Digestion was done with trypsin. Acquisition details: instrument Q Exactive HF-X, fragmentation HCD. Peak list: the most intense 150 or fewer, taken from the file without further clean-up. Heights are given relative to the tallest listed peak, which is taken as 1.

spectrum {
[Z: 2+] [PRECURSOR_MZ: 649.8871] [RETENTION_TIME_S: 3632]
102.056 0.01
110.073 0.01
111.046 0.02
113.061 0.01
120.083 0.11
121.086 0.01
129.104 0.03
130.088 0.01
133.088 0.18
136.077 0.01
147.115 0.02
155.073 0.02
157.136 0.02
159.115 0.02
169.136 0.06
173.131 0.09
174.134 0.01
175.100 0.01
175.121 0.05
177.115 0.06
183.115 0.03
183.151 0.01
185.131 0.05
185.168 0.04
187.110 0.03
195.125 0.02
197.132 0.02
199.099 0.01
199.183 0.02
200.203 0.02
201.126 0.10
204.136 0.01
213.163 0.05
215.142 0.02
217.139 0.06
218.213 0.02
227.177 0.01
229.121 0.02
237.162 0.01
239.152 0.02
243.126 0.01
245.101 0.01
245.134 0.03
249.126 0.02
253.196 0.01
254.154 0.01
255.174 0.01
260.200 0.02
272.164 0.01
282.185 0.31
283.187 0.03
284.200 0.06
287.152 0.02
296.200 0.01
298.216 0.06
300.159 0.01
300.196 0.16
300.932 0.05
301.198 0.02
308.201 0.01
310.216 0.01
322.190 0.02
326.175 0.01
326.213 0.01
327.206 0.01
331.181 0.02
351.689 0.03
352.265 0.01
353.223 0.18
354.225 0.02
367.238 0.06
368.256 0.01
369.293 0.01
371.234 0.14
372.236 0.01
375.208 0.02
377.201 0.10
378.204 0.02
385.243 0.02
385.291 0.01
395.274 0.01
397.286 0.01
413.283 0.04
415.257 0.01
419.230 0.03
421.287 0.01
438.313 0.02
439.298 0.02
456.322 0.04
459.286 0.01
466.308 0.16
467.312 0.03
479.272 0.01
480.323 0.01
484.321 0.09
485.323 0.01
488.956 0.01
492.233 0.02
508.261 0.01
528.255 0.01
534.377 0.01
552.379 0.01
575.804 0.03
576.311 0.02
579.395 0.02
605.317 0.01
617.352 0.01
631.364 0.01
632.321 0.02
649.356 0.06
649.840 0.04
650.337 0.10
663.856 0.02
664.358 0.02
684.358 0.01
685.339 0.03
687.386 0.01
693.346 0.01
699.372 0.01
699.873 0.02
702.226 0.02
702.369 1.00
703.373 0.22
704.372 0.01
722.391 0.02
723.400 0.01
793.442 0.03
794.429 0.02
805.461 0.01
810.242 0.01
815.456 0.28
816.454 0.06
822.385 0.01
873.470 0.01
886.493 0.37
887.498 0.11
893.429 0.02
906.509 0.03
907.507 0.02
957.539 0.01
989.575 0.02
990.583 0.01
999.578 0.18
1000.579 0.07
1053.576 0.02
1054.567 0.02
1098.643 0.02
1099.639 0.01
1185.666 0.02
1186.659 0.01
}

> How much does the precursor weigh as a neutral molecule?
1297.760 Da, which is the difference m/z − 1.00728 multiplied by 2.

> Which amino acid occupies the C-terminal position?
Arginine (R).

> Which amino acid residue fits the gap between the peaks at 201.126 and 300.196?
The gap amounts to 99.070; the matching residue is valine (V) at residue mass 99.068.

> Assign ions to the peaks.
157.136 is int(LA-CO), 159.115 is int(SV-CO), 173.131 is a2, 174.134 is a2 isotope, 175.121 is y1, 183.115 is b2-H2O, 185.131 is int(LA), 185.168 is int(VL-CO), 187.110 is int(SV), 201.126 is b2, 213.163 is int(VL), 229.121 is int(ID), 282.185 is b3-H2O, 283.187 is b3-H2O isotope, 284.200 is int(VLA), 298.216 is int(LAI), 300.196 is b3, 301.198 is b3 isotope, 326.175 is int(PID), 351.689 is y6 2+, 371.234 is int(SVLA), 372.236 is int(SVLA) isotope, 377.201 is y3, 378.204 is y3 isotope, 395.274 is b4-H2O, 397.286 is int(VLAI), 413.283 is b4, 456.322 is a5, 466.308 is b5-H2O, 467.312 is b5-H2O isotope, 484.321 is b5, 485.323 is b5 isotope, 492.233 is y4, 528.255 is int(PIDMA), 579.395 is b6-H2O, 605.317 is y5, 684.358 is y6-H2O, 685.339 is y6-NH3, 702.369 is y6, 703.373 is y6 isotope, 704.372 is y6 2nd isotope, 815.456 is y7, 816.454 is y7 isotope, 886.493 is y8, 887.498 is y8 isotope, 999.578 is y9, 1000.579 is y9 isotope, 1098.643 is y10, 1099.639 is y10 isotope

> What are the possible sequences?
{"LSVLAIPIDMAR": "99%"}

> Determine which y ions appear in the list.
y1, y3, y4, y5, y6, y7, y8, y9 and y10.

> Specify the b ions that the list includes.
b2, b3, b4 and b5.

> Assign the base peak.
m/z 702.369: y6, the last 6 residues (PIDMAR), charge 1+.

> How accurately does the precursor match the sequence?
Calculation gives m/z 649.8787, hence an error of +13.0 ppm.